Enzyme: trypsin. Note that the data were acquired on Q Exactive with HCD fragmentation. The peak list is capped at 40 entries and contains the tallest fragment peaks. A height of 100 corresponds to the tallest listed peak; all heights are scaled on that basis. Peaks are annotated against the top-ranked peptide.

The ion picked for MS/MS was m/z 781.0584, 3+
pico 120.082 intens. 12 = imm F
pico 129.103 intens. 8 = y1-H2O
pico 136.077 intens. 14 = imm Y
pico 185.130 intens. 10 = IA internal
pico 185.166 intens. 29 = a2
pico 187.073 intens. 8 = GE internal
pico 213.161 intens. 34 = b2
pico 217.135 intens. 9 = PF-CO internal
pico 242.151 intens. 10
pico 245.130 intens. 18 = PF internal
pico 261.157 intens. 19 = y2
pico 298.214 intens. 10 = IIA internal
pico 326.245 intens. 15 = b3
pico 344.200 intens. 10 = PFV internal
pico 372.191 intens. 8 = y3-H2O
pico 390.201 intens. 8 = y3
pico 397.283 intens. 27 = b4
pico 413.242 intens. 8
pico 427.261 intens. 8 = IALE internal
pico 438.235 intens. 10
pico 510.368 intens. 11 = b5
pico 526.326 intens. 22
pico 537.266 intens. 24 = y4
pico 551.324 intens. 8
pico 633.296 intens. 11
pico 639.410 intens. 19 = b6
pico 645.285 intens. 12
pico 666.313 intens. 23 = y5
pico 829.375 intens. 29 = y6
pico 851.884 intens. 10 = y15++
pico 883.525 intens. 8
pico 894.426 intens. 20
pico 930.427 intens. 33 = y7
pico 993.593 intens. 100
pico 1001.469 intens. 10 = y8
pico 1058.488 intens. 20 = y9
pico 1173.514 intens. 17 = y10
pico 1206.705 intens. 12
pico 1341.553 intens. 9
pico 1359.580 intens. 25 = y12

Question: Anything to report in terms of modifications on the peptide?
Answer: Nope.

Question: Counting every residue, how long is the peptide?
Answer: 21 amino acid residues.

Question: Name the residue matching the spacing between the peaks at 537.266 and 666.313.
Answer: The interval measures 129.047 and matches glutamate (E), residue mass 129.043.

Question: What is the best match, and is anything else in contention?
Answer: VIIALEPFVGEDGATYEFENK, probability 99%

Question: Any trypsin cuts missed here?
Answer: Missed cleavages: none.

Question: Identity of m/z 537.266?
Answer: Peak at m/z 537.266, assigned y4: the last 4 residues (FENK), charge 1+.